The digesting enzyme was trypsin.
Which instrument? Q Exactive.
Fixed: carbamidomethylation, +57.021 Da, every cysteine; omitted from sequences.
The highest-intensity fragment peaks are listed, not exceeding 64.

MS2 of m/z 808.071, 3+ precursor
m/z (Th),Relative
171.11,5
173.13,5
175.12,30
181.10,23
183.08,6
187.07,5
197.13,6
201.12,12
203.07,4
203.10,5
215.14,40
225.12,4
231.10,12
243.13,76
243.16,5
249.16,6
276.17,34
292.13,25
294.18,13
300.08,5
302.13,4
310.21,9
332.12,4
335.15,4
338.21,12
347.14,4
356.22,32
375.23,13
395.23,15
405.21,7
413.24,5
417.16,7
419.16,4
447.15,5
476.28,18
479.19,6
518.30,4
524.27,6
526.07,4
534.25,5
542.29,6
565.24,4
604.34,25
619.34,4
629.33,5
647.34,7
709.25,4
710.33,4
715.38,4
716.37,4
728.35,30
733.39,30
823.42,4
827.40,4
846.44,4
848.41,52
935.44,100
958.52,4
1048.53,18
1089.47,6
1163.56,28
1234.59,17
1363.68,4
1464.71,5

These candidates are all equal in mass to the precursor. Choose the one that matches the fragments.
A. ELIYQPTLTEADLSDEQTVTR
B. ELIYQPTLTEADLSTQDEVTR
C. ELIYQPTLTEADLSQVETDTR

Choose A, ELIYQPTLTEADLSDEQTVTR. Per candidate, the matched b and y ions number 15 for A, 12 for B and 11 for C.

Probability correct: 99%
Marked peaks: 173.13 = int. LS-CO | 175.12 = y1 | 187.07 = int. AD | 201.12 = int. LS | 203.07 = int. SD | 203.10 = int. TE-CO | 215.14 = a2 | 225.12 = b2-H2O | 231.10 = int. TE | 243.13 = b2 | 276.17 = y2 | 302.13 = int. TEA | 338.21 = b3-H2O | 356.22 = b3 | 375.23 = y3 | 405.21 = int. IYQ | 413.24 = int. PTLT | 417.16 = int. TEAD | 476.28 = y4 | 518.30 = int. LIYQ | 604.34 = y5 | 619.34 = a5 | 629.33 = b5-H2O | 647.34 = b5 | 715.38 = y6-H2O | 733.39 = y6 | 848.41 = y7 | 935.44 = y8 | 958.52 = b8 | 1048.53 = y9 | 1163.56 = y10 | 1234.59 = y11